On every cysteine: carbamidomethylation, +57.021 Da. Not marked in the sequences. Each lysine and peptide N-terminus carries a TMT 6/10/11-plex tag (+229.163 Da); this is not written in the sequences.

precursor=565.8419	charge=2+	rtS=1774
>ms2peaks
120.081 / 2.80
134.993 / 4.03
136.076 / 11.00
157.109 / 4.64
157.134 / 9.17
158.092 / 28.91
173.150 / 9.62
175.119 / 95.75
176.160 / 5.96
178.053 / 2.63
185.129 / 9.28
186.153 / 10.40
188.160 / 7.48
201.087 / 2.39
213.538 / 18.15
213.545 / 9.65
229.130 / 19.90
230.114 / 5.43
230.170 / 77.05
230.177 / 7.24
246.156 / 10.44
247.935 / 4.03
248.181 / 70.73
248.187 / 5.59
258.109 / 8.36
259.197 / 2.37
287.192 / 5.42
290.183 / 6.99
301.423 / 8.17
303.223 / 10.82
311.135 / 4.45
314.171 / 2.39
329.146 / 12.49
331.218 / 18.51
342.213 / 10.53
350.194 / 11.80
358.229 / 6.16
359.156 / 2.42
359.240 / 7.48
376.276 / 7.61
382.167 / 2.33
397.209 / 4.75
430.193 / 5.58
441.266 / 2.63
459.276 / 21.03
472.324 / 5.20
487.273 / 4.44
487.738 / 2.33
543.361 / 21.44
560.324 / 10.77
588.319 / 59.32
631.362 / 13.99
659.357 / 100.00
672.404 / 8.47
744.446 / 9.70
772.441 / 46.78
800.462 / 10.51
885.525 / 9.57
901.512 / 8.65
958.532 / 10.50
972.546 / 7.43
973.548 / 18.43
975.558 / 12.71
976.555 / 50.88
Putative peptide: TQEAILAR
ID confidence: 0.99
Close rivals: none found
Modified residues: only the fixed ones
Formula: C46[13C]4H88N13[15N]O15
Precursor mass error: +3.0 ppm
Backbone bonds with an ion: 7 of 7
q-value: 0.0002
From protein: Nesprin-1 (Syne1, Q6ZWR6)
Location: 4664-4671
Residues whose order the peaks leave open: none
Interpreted peaks: [(157.109, "y1-H2O"), (157.134, "int AI-CO"), (158.092, "y1-NH3"), (175.119, "y1"), (185.129, "int AI"), (201.087, "int EA"), (229.130, "y2-NH3"), (230.114, "int QE-CO"), (230.170, "whole tag"), (246.156, "y2"), (258.109, "int QE"), (303.223, "a1"), (311.135, "int QEA-H2O"), (314.171, "int EAI"), (329.146, "int QEA"), (331.218, "b1"), (342.213, "y3-NH3"), (359.240, "y3"), (441.266, "b2-H2O"), (459.276, "b2"), (472.324, "y4"), (543.361, "y5"), (560.324, "a3"), (588.319, "b3"), (631.362, "a4"), (659.357, "b4"), (672.404, "y6"), (744.446, "a5"), (772.441, "b5"), (800.462, "y7"), (885.525, "b6")]

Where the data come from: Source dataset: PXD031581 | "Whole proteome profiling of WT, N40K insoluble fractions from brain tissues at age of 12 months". Material from Mus musculus was analysed. The sample: run type: fraction series; material: hippocampus; time: 12 months of age; extract: RIPA-insoluble fraction (8 M urea, 2% SDS); tmt mix: wild type and N40K transgenic; fraction: 33. enzyme=trypsin. Spectra were recorded on Q Exactive HF using HCD fragmentation.